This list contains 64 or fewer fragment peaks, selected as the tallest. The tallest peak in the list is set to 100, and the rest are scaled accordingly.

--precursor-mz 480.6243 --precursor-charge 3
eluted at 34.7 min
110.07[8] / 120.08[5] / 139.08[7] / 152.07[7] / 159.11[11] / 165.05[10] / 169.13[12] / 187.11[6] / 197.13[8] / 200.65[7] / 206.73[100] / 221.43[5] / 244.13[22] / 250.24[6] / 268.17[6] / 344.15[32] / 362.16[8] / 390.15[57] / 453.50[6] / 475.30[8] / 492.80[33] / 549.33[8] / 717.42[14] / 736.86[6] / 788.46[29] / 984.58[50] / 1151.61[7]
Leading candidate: VSGVLPVALEKATR
P(correct): 99%
Elemental formula: C64H114N18O19
Monoisotopic mass: 1438.8508 Da
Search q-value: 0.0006
Protein match: Probable tRNA pseudouridine synthase B (truB, Q7LWY0)
Fragment annotation:
475.30 → y4
717.42 → y6
788.46 → y7
984.58 → y9
492.80 → y9 2+
549.33 → y10 2+
187.11 → b2
244.13 → b3
159.11 → a2
268.17 → int(PVA)

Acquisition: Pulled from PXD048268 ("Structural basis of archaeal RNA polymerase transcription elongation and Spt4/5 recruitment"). Species sampled: Pyrococcus furiosus. The sample: strain: HisOnly; material: His-tag affinity eluate from cell lysate; genotype: plasmid expressing 6xHis-tag only; treatment: pulldown bait: His-tag only (control); time: 12 hours growth; medium: half-strength SME with yeast extract, peptone, pyruvate; setting: 95 °C, anaerobic. The enzyme used for digestion was trypsin. The mass spectrometer was Q Exactive HF.